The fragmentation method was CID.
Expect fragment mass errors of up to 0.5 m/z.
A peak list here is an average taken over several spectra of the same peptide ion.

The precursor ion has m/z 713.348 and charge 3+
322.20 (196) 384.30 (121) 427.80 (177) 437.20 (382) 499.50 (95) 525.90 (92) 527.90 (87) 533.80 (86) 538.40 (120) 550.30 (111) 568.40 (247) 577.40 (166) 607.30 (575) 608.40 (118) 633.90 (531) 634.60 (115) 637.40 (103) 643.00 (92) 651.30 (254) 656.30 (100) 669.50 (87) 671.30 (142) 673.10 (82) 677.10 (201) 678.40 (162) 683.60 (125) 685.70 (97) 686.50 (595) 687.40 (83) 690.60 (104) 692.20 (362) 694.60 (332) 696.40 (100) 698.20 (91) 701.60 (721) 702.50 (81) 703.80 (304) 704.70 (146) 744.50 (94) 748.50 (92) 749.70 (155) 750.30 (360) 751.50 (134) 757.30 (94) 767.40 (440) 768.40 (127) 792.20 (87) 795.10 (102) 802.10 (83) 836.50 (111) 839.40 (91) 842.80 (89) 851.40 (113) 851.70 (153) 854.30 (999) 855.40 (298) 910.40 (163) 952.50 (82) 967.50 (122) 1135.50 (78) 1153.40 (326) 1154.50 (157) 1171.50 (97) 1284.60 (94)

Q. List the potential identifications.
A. LPLDVIVC[Carbamidomethyl]SSSISC[Carbamidomethyl]GLDM[Oxidation]R
How sure: 0.99

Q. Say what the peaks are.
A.
y2	322.20
y6²⁺	384.30
y7²⁺	427.80
y3	437.20
b9²⁺	499.50
y9²⁺	527.90
b10-H2O²⁺	533.80
b5	538.40
y4	550.30
b11-H2O²⁺	577.40
y5	607.30
y5+i	608.40
b12-H2O²⁺	633.90
b12²⁺	643.00
b6	651.30
b13²⁺	686.50
y12²⁺	694.60
y13²⁺	744.50
b7 or y6-NH3	750.30
y6	767.40
y6+i	768.40
b15²⁺	795.10
b16²⁺	851.70
y7	854.30
y7+i	855.40
b8	910.40
y8	967.50
b11	1171.50
b12	1284.60

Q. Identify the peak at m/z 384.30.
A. The identity of the m/z 384.30 peak is y6²⁺: the last 6 residues (CGLDMR), charge 2+.

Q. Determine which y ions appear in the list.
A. y2, y3, y4, y5, y6, y7, y8, y9, y12 and y13.